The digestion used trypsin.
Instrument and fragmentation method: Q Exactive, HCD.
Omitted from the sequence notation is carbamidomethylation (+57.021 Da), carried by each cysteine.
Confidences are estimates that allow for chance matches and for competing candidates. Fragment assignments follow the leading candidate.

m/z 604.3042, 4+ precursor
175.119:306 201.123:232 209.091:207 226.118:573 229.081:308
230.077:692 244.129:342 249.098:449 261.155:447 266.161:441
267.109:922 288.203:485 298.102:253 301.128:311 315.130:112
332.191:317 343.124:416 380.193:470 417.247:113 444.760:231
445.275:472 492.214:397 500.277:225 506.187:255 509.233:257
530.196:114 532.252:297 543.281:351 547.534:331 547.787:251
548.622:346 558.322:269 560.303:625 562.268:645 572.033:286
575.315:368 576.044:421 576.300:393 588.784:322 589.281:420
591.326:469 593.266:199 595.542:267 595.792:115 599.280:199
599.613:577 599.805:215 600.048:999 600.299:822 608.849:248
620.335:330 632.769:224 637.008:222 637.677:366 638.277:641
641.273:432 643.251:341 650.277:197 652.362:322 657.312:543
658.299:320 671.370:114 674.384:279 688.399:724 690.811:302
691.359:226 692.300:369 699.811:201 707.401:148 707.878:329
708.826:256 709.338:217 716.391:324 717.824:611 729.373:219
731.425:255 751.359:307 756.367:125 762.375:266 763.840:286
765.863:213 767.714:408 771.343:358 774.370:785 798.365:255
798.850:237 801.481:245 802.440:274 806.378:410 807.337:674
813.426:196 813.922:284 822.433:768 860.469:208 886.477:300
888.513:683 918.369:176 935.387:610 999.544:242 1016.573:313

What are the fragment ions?
261.155 [y2 +NK], 332.191 [y3 +A], 445.275 [y4 +I], 560.303 [y5 +D], 688.399 [y6 +K], 801.481 [y7 +L], 888.513 [y8 +S], 444.760 [y8^2], 1016.573 [y9 +Q], 558.322 [y10^2 +V], 608.849 [y11^2 +T], 652.362 [y12^2 +S], 716.391 [y13^2 +Q], 822.433 [y15^2 +PD], 548.622 [y15^3], 886.477 [y16^2 +K], 591.326 [y16^3], 637.008 [y17^3 +H], 691.359 [y18^3 +Y], 729.373 [y19^3 +N], 767.714 [y20^3 +D], 576.044 [y20^4], 229.081 [b2 +(+42.01)-AD], 343.124 [b3 +N], 506.187 [b4 +Y], 643.251 [b5 +H], 771.343 [b6 +K], 492.214 [b8^2 +PD], 650.277 [b11^2 +QST], 699.811 [b12^2 +V], 763.840 [b13^2 +Q], 657.312 [b17^3], 244.129 [y2-NH3], 543.281 [y5-NH3], 671.370 [y6-NH3], 999.544 [y9-NH3], 500.277 [y9-NH3^2], 707.878 [y13-NH3^2], 813.426 [y15-H2O^2], 813.922 [y15-NH3^2], 641.273 [b11-H2O^2], 690.811 [b12-H2O^2], 798.365 [b14-H2O^2], 798.850 [b14-NH3^2], 315.130 [a3], 599.805 [prec-H2O^4], 600.048 [prec-NH3^4], 201.123 [TV internal], 230.077 [DN internal], 266.161 [HK internal], 301.128 [YH internal], 530.196 [DNYH internal], 576.300 [y20^4 iso1], 600.299 [prec-NH3^4 iso1]

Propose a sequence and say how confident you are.
(+42.01)-ADNYHKPDQSTVQSLKDIANK
Est. probability: 99%